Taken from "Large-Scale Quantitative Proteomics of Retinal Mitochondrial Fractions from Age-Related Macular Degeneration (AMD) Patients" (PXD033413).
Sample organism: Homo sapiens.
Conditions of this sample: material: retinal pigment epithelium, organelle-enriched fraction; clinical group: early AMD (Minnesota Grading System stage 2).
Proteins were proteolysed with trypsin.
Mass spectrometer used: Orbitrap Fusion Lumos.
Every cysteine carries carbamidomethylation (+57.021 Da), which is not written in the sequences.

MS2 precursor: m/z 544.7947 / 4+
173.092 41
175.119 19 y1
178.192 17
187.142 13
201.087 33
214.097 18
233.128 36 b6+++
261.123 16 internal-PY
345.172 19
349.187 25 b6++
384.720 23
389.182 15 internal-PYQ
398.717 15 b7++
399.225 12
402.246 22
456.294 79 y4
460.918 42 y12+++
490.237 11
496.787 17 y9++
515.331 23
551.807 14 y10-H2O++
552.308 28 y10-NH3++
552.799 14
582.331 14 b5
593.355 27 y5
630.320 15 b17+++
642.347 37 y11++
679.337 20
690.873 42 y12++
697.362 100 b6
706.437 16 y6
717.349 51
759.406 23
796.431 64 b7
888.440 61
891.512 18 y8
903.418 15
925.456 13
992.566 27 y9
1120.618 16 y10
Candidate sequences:
1) KREPADVPYQTGQLHPAIR | 0.99
PTMs: none
Elemental formula: C96H154N30O28
Intensity explained: 61%
Organism: Homo sapiens
Neutral mass: 2175.150 Da
Order not shown by the fragments: K1-A5, G12-Q13, P16-A17